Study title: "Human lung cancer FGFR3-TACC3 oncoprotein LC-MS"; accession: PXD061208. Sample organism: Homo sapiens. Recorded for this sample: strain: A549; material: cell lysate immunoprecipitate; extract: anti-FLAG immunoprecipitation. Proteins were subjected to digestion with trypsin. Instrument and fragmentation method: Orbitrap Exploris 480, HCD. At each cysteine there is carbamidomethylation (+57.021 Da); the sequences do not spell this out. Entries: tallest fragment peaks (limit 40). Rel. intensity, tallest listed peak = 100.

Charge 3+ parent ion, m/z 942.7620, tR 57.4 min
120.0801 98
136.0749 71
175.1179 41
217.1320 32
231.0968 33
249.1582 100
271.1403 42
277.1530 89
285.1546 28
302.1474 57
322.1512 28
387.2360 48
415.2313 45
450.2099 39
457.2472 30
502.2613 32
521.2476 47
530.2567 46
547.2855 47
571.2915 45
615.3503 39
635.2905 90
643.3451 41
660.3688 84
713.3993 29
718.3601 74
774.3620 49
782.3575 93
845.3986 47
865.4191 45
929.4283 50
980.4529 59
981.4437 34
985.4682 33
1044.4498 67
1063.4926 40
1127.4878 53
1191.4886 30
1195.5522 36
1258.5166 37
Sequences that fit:
1. LYVGNIPFGITEEAMM[Oxidation]DFFNAQM[Oxidation]R, probability 0.95
Elemental formula: C126H188N30O38S3
Monoisotopic mass: 2825.2863 Da
Error: -7.8 ppm
Backbone bonds with an ion: 12 of 23
Protein match: Splicing factor U2AF 65 kDa subunit (U2AF2, P26368)
Residues: 151-174
Species: Homo sapiens
Stretches of unproven order: L1-Y2, V3-N5, P7-M15
Peak annotations: Imm-F at 120.0801, Imm-Y at 136.0749, y1 at 175.1179, int TE at 231.0968, a2 at 249.1582, int VGN at 271.1403, b2 at 277.1530, int GNI at 285.1546, int PFG at 302.1474, y2 at 322.1512, b4-H2O at 415.2313, y3 at 450.2099, y4-CH4SO at 457.2472, y4 at 521.2476, b5-NH3 at 530.2567, b5 at 547.2855, y5-CH4SO at 571.2915, y5 at 635.2905, b6-NH3 at 643.3451, b6 at 660.3688, y6-CH4SO at 718.3601, y6 at 782.3575, y7 at 929.4283, y8-CH4SO at 980.4529, y8 at 1044.4498, y9-CH4SO at 1127.4878, y9 at 1191.4886